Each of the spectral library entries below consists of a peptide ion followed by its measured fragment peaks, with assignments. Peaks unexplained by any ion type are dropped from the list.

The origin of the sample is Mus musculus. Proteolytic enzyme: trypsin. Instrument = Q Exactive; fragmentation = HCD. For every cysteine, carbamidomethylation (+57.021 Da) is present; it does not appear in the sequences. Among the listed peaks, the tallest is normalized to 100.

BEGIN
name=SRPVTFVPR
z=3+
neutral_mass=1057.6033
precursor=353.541
#Ion m/z | relative abundance | annotation
74.06 | 39.04 | Imm-T
112.09 | 7.23 | Imm-R-NH3
120.08 | 87.89 | Imm-F
136.59 | 4.30 | y2++
157.11 | 5.04 | y1-H2O
158.09 | 7.84 | y1-NH3
169.13 | 15.30 | internal PV-CO
175.12 | 61.57 | y1
197.13 | 4.54 | internal PV
219.15 | 12.27 | internal FV-CO
221.13 | 7.91 | internal TF-CO
227.11 | 27.88 | b2-NH3
244.14 | 22.58 | b2
247.14 | 3.21 | internal FV
249.12 | 3.42 | internal TF
254.16 | 4.42 | y2-H2O
255.14 | 29.44 | y2-NH3
262.15 | 4.49 | b5-H2O++
272.17 | 100.00 | y2
341.19 | 4.17 | b3
371.24 | 34.77 | y3
412.27 | 26.56 | a4
440.26 | 34.59 | b4
513.31 | 7.79 | a5
518.31 | 42.92 | y4
523.30 | 24.72 | b5-H2O
541.31 | 18.57 | b5
619.35 | 6.86 | y5
660.38 | 19.14 | a6
670.37 | 3.97 | b6-H2O
688.38 | 15.37 | b6
END
Certainty: almost certain

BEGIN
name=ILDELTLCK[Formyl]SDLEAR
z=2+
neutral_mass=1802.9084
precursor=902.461
#Ion m/z | relative abundance | annotation
158.09 | 3.77 | y1-NH3
175.12 | 23.35 | y1
187.14 | 4.30 | internal LT-CO
197.13 | 6.44 | internal LT-H2O
199.18 | 33.37 | a2
201.12 | 4.90 | internal LD-CO
215.14 | 10.91 | internal LT
217.08 | 4.97 | internal DE-CO
225.12 | 3.60 | internal EL-H2O
227.17 | 19.10 | b2
229.12 | 12.05 | internal LD
243.13 | 7.97 | internal EL
245.08 | 26.39 | internal DE
246.16 | 29.03 | y2
342.20 | 23.49 | b3
358.16 | 45.85 | internal LDE
375.20 | 9.95 | y3
443.25 | 11.88 | a4
453.23 | 4.01 | b4-H2O
459.21 | 7.68 | internal DELT
471.24 | 31.74 | b4
488.28 | 27.56 | y4
556.33 | 5.78 | a5
584.33 | 4.25 | b5
603.31 | 8.26 | y5
667.37 | 12.25 | b6-H2O
685.37 | 5.96 | b6
690.34 | 30.96 | y6
846.43 | 33.06 | y7
989.43 | 7.26 | y8-NH3
1006.46 | 88.77 | y8
1119.54 | 67.09 | y9
1202.58 | 4.50 | y10-H2O
1220.59 | 100.00 | y10
1333.68 | 28.54 | y11
1462.72 | 10.83 | y12
1577.74 | 29.81 | y13
END
Certainty: highly likely

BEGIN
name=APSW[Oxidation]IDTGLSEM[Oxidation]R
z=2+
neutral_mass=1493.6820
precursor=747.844
#Ion m/z | relative abundance | annotation
112.09 | 8.49 | Imm-R-NH3
141.10 | 67.25 | a2
169.10 | 50.57 | b2
175.12 | 32.48 | y1
256.13 | 20.08 | b3
387.16 | 36.81 | internal PSW[Oxidation]
458.20 | 39.73 | b4
474.23 | 17.27 | y4-CH4SO
538.23 | 11.83 | y4
611.28 | 29.58 | y10-H2O++
644.33 | 18.04 | y6-CH4SO
708.33 | 31.31 | y6
712.32 | 11.00 | y12++
745.38 | 42.89 | y7-CH4SO
809.38 | 37.58 | y7
860.41 | 100.00 | y8-CH4SO
924.41 | 77.79 | y8
973.49 | 57.68 | y9-CH4SO
1037.49 | 34.87 | y9
1175.56 | 12.90 | y10-CH4SO
1262.60 | 36.64 | y11-CH4SO
1326.59 | 27.77 | y11
END
Certainty: highly likely